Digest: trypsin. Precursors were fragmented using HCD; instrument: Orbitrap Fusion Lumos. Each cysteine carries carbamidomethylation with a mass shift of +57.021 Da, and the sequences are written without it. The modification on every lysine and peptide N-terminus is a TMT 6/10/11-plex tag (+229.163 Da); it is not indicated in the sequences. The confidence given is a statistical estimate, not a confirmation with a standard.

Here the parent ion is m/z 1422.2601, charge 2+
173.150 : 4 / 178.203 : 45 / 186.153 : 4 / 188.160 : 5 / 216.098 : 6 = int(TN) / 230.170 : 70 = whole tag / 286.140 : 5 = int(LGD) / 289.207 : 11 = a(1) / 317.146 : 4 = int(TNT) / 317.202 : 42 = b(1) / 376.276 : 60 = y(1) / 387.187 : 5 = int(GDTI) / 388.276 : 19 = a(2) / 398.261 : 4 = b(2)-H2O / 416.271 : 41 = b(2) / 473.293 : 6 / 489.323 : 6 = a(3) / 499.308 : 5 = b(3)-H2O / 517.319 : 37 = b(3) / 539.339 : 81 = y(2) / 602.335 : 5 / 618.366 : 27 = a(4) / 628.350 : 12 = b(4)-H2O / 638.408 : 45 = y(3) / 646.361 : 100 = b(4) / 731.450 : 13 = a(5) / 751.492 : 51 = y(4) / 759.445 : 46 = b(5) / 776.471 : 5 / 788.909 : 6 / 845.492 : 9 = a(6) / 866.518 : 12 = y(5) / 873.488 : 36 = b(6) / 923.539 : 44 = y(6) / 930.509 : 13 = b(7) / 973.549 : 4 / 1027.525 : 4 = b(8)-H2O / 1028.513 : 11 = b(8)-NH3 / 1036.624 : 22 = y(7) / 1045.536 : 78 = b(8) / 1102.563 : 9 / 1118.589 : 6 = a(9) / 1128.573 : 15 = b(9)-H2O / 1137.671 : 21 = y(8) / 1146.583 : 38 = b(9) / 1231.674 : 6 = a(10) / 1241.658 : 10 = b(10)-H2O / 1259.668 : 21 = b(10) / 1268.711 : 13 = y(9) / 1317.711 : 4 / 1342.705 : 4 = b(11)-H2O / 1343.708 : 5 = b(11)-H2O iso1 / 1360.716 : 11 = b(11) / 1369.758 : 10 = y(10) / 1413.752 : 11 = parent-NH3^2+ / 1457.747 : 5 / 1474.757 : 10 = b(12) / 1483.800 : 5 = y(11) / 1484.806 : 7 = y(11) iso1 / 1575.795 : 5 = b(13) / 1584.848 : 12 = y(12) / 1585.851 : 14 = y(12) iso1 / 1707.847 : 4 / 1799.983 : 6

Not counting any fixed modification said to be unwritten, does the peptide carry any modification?
No, there is none to report.

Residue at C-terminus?
Residue: lysine (K).

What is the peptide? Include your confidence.
SVTELNGDTITNTMTLGDIVYK (secure)

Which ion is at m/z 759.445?
The peak at m/z 759.445 is b(5): the first 5 residues (SVTEL), charge 1+.